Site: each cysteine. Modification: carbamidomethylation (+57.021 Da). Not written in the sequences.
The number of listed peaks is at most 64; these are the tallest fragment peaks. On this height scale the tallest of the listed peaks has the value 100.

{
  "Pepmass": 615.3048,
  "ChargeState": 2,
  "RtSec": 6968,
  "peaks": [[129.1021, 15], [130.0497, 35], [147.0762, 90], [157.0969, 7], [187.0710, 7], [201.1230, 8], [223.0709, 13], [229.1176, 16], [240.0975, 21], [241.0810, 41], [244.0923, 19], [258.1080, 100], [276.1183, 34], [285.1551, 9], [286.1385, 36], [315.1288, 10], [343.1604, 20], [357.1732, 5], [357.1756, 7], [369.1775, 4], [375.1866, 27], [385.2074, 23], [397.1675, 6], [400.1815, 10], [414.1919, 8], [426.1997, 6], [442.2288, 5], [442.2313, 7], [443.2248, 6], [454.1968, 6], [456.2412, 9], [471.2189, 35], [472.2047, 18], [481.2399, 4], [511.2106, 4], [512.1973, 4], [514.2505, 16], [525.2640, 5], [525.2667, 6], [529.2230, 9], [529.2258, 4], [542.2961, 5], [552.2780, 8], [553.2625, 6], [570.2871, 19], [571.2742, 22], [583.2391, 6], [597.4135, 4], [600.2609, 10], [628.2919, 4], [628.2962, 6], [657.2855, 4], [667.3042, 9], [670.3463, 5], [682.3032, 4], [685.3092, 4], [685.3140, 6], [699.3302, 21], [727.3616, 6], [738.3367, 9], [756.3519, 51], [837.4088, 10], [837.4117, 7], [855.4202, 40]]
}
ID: GVQDAVDAVVEQ - very high, 99%
Modified residues: none
Elemental formula: C51H84N14O21
Theoretical neutral mass: 1228.5935 Da
Intensity explained: 70%
Bonds covered: 10 of 11
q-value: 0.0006
Neutral mass: 1228.595 Da
Termini: one end was not made by the enzyme
Order not shown by the fragments: G1-V2
Assigned peaks: y1 +Q at 147.0762, y2 +E at 276.1183, y3 +V at 375.1866, b2 +GV at 157.0969, b3 +Q at 285.1551, b4 +D at 400.1815, b5 +A at 471.2189, b6 +V at 570.2871, b7 +D at 685.3140, b8 +A at 756.3519, b9 +V at 855.4202, y1-NH3 at 130.0497, y2-H2O at 258.1080, y3-H2O at 357.1756, y4-H2O at 456.2412, b5-NH3 at 454.1968, b6-H2O at 552.2780, b6-NH3 at 553.2625, b7-H2O at 667.3042, b8-H2O at 738.3367, b9-H2O at 837.4088, a2 at 129.1021, a5 at 443.2248, a6 at 542.2961, int. DA at 187.0710, int. VE-CO at 201.1230, int. VE at 229.1176, int. QD at 244.0923, int. DAV at 286.1385, int. QDA at 315.1288, int. VQD at 343.1604, int. VDAV at 385.2074

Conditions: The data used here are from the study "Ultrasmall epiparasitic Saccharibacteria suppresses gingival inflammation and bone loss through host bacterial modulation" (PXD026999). The sample material stems from Schaalia odontolytica. The sample: material: cell wall; medium: brain heart infusion (BHI) broth; time: 24 h growth; extract: mutanolysin-released cell wall proteins. The protein sample was treated with trypsin for digestion. Acquisition was done on Orbitrap Fusion.